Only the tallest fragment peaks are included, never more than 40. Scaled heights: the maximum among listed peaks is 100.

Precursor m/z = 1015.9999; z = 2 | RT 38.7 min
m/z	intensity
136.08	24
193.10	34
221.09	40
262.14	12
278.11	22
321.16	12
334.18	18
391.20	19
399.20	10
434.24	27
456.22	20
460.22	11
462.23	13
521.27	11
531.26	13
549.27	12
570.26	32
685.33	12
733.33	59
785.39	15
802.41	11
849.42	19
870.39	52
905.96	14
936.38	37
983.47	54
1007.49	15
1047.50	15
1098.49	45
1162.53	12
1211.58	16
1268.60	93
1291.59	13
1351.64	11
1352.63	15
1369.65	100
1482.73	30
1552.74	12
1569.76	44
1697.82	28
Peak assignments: 262.14 = y2, 399.20 = y3, 456.22 = y4, 570.26 = y5, 733.33 = y6, 870.39 = y7, 983.47 = y8, 1098.49 = y9, 1211.58 = y10, 1268.60 = y11, 1369.65 = y12, 685.33 = y12++, 1482.73 = y13, 1569.76 = y14, 785.39 = y14++, 1697.82 = y16, 849.42 = y16++, 905.96 = y17++, 221.09 = b2, 334.18 = b3, 391.20 = b4, 462.23 = b5, 549.27 = b6, 1351.64 = y12-H2O, 1352.63 = y12-NH3, 1552.74 = y14-NH3, 531.26 = b6-H2O, 802.41 = b9-H2O, 193.10 = a2, 434.24 = a5, 521.27 = a6, 1007.49 = parent-NH3++, 278.11 = internal-YN, 136.08 = imm. Y
Top candidate: GYLGASLTGLDLHYNGHDK
Probability correct: 99%
PTMs: none
Chemical formula: C90H135N25O29
Monoisotopic mass: 2029.9858 Da
Mass error: -0.2 ppm
Share of listed intensity explained: 91%
Bond coverage: 16 of 18
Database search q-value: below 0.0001
Measured neutral mass: 2029.985 Da
Residues the ladder does not order: G1-Y2, D18-K19

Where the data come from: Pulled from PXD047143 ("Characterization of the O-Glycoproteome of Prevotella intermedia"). In terms of species, the sample is from Prevotella intermedia ATCC 25611 = DSM 20706. Experimental condition: strain: ATCC 25611. Digested with trypsin. Acquisition instrument: Orbitrap Fusion Lumos.